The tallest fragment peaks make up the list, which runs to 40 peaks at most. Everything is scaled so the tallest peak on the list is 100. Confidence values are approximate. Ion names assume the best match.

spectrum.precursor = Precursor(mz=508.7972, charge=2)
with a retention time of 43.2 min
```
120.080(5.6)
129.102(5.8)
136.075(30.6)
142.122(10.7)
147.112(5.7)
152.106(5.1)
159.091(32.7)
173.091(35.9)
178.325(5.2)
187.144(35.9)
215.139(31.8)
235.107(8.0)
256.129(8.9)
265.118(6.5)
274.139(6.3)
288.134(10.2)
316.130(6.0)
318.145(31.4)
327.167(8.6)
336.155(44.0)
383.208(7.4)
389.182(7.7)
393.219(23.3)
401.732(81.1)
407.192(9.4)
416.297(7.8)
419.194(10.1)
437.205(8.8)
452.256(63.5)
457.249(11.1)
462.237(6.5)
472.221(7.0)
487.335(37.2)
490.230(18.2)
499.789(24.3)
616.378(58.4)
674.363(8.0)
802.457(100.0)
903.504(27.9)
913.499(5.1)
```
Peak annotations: 147.11 [y1 +K]; 416.30 [y3 +LR]; 487.34 [y4 +A]; 616.38 [y5 +E]; 802.46 [y6 +W]; 401.73 [y6++]; 903.50 [y7 +T]; 452.26 [y7++]; 215.14 [b2 +LT]; 129.10 [y1-H2O]; 393.22 [y6-NH3++]; 383.21 [b3-H2O]; 187.14 [a2]; 499.79 [parent-H2O++]; 288.13 [internal TW]; 316.13 [internal WE]; 159.09 [immonium W]
Hits: {"LTWEALRK": "99%"}
Calculated mass: 1015.5815 Da; Matched intensity: 65%; Backbone bonds with an ion: 6 of 7

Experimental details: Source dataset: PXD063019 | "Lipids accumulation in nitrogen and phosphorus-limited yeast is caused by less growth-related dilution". Organisms in this study: Yarrowia lipolytica and Rhodotorula toruloides. Conditions of this sample: strain: IFO0880; material: cells; method: label-free data-dependent acquisition, Orbitrap Fusion Lumos. Digestion was done with trypsin. The peptide ions were fragmented by HCD.